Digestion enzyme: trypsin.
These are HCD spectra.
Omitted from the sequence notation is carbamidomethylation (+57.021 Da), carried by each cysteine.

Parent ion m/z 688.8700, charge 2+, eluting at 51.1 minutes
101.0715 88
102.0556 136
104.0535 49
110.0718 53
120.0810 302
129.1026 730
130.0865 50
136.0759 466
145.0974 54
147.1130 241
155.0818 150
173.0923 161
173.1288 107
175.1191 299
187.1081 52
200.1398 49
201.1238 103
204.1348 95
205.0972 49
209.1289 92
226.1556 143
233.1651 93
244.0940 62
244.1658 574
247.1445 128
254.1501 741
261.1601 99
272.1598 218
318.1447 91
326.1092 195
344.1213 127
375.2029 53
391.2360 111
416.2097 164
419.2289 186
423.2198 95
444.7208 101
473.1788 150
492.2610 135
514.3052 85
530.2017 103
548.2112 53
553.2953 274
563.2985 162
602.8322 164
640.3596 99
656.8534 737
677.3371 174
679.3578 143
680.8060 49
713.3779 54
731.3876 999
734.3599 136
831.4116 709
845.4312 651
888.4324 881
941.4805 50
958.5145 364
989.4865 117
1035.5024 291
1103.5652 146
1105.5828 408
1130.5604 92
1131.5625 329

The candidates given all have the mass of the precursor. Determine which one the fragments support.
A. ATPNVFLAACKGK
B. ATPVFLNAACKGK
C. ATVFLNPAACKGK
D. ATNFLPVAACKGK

It's C: ATVFLNPAACKGK. Count the b and y ions that match: 6 for A, 6 for B, 14 for C and 6 for D.

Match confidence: 99%
Peak identities:
y7: 731.3876
b3-H2O: 254.1501
y1-H2O: 129.1026
y8: 845.4312
a3: 244.1658
y10: 1105.5828
y9: 958.5145
immonium F: 120.0810
y10++: 553.2953
y1: 147.1130
b3: 272.1598
b4: 419.2289
y11++: 602.8322
y5: 563.2985
b2: 173.0923
b2-H2O: 155.0818
y4: 492.2610
internal-VF: 247.1445
a4: 391.2360
internal-TV-CO: 173.1288
internal-TV: 201.1238
internal-FL: 261.1601
y2: 204.1348
y8++: 423.2198
internal-FL-CO: 233.1651
b5-H2O: 514.3052
a2: 145.0974
internal-FLN: 375.2029
y2-NH3: 187.1081
y9-NH3: 941.4805
y1-NH3: 130.0865